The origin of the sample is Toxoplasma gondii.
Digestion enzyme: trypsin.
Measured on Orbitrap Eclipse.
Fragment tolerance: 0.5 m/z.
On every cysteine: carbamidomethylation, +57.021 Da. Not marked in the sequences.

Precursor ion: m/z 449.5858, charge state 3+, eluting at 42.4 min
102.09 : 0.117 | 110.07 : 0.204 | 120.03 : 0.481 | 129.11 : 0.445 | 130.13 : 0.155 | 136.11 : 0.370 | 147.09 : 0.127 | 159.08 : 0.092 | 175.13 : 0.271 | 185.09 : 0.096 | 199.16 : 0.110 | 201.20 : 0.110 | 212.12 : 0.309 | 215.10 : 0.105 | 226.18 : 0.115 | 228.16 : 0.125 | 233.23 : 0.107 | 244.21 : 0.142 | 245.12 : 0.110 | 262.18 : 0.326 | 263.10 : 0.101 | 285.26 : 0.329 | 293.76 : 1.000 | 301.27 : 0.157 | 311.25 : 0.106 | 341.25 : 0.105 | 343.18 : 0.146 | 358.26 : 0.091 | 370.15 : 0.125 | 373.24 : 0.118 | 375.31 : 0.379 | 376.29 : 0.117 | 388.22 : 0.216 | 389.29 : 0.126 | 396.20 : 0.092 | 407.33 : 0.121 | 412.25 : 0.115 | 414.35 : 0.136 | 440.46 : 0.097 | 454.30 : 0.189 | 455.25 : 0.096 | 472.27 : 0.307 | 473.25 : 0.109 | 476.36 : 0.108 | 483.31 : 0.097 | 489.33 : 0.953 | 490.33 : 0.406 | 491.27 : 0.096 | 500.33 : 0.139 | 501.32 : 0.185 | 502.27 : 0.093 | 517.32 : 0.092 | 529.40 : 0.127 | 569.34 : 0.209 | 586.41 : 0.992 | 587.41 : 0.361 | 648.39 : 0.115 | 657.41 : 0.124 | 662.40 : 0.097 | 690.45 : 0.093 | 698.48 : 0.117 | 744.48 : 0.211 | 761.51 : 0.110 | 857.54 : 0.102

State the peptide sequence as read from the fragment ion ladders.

The precursor ion at m/z 449.5858 carries charge 3+, so its neutral mass is 1345.736 Da.

The y ions, taken from the C-terminus, build up from water plus a proton (19.018):
y1 175.13: +156.11 = R
y2 262.18: +87.05 = S
y3 375.31: +113.13 = L/I
y4 489.33: +114.02 = N
y5 586.41: +97.08 = P
y6 657.41: +71.00 = A
y7 744.48: +87.07 = S
y8 857.54: +113.06 = L/I
Gap from the last y ion to MH+: 489.20 = an unread stretch

In the b series, reading runs from the N-terminus and begins at a proton (1.007):
b2 215.10: +214.09 = possibly D + V, or L/I + T
b3 343.18: +128.08 = K/Q
b? 690.45: +347.27 = an unread stretch
b? 761.51: +71.06 = A

Across the two ladders, b 343.18 to the complement of y 857.54: 147.03 = F

From these steps alone: <gap 214.09>(K/Q)FLSAPNLSR. Each L may be isoleucine.

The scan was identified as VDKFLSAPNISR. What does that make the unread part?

214.09 = VD (calculated 214.095)
The peptide's calculated mass is 1345.735 Da.

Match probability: 0.99
Fragment ions: 120.03 = imm(F), 175.13 = y(1), 215.10 = b(2), 244.21 = y(2)-H2O, 262.18 = y(2), 293.76 = y(5)²⁺, 343.18 = b(3), 358.26 = y(3)-NH3, 375.31 = y(3), 376.29 = y(3) 13C, 472.27 = b(4)-H2O or y(4)-NH3, 489.33 = y(4), 569.34 = y(5)-NH3, 586.41 = y(5), 587.41 = y(5) 13C, 657.41 = y(6), 690.45 = b(6), 744.48 = y(7), 761.51 = b(7), 857.54 = y(8)